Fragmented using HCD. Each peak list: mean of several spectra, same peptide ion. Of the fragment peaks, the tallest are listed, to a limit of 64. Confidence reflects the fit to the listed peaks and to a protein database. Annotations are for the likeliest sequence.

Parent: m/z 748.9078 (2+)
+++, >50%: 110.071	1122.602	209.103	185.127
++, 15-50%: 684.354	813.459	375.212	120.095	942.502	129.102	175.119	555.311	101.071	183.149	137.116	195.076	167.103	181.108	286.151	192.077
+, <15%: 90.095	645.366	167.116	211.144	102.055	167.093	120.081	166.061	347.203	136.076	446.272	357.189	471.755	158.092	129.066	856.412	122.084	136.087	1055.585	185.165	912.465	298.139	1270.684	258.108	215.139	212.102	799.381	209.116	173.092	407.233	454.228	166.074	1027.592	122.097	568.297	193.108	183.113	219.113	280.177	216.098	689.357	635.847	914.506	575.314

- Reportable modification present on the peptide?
  Yes. On the peptide: a heavy SILAC label on R3 and a heavy SILAC label on R12.

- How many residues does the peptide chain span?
  12 residues.

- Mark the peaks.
  101.07 [imm Q] | 102.06 [imm E] | 110.07 [imm H] | 167.12 [y1-H2O] | 181.11 [a2] | 183.15 [PI-CO internal] | 185.13 [y1] | 209.10 [b2] | 211.14 [PI internal] | 258.11 [QE internal] | 375.21 [b3] | 407.23 [b7(2+)] | 471.76 [b8(2+)] | 555.31 [y4] | 568.30 [PIIDE internal] | 635.85 [y10-H2O(2+)] | 684.35 [y5] | 799.38 [y6] | 813.46 [b7] | 912.47 [y7] | 914.51 [a8] | 942.50 [b8] | 1027.59 [a9] | 1055.59 [b9] | 1122.60 [y9]

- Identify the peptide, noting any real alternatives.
  AHR[Label:13C(6)15N(4)]PIIDELQER[Label:13C(6)15N(4)]
Estimated probability: 99%

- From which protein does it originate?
  Biosynthetic arginine decarboxylase (speA, P21170), residues 469 to 480.

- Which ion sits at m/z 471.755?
  m/z 471.755 is assigned as b8(2+), that is, the first 8 residues (AHRPIIDE), charge 2+.